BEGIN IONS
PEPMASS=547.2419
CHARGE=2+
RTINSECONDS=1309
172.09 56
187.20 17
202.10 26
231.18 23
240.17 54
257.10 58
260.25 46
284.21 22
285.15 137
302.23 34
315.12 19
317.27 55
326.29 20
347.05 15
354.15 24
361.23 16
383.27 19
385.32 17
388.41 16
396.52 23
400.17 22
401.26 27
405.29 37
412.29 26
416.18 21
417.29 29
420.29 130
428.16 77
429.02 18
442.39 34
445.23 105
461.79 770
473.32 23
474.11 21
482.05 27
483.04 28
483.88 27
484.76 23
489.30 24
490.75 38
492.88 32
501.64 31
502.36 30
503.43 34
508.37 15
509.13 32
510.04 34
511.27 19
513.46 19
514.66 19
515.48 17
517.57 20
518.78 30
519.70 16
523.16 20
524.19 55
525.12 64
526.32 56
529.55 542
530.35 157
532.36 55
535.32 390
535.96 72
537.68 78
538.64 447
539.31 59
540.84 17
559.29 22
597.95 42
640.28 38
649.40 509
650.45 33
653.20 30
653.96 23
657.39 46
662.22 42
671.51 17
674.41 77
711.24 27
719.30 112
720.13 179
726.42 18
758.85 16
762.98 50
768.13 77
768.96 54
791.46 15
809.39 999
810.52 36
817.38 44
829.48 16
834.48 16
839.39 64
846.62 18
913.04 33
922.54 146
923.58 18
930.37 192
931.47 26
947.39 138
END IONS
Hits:
1) GNIC[Carbamidomethyl]NDC[Carbamidomethyl]IK	firm
Mods: carbamidomethylation on C4 and carbamidomethylation on C7; Formula: C42H72N14O16S2; Theoretical neutral mass: 1092.4692 Da; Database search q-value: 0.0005; Protein match: Uncharacterized protein YhfH (yhfH, O07606); Residues: 34-42; Species: Bacillus subtilis; Neutral mass: 1092.469 Da; Specificity: one end was not made by the enzyme; Order not shown by the fragments: G1-N2
Fragment matches: 260.25 [y2+ +IK]; 420.29 [y3+ +C[Carbamidomethyl]]; 535.32 [y4+ +D]; 649.40 [y5+ +N]; 809.39 [y6+ +C[Carbamidomethyl]]; 922.54 [y7+ +I]; 461.79 [y7++]; 172.09 [b2+ +GN]; 285.15 [b3+ +I]; 445.23 [b4+ +C[Carbamidomethyl]]; 559.29 [b5+ +N]; 674.41 [b6+ +D]; 947.39 [b8+ +C[Carbamidomethyl]I]; 817.38 [b7-NH3+]; 930.37 [b8-NH3+]; 417.29 [a4+]; 538.64 [precursor-H2O++]; 650.45 [y5+ 13C]; 810.52 [y6+ 13C]; 923.58 [y7+ 13C]; 931.47 [b8-NH3+ 13C]

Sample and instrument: The origin of the sample is Bacillus subtilis subsp. subtilis str. 168. The peptides result from digestion with trypsin. Fragmentation method: CID. Fragment masses are of low resolution, good to about 0.5 m/z.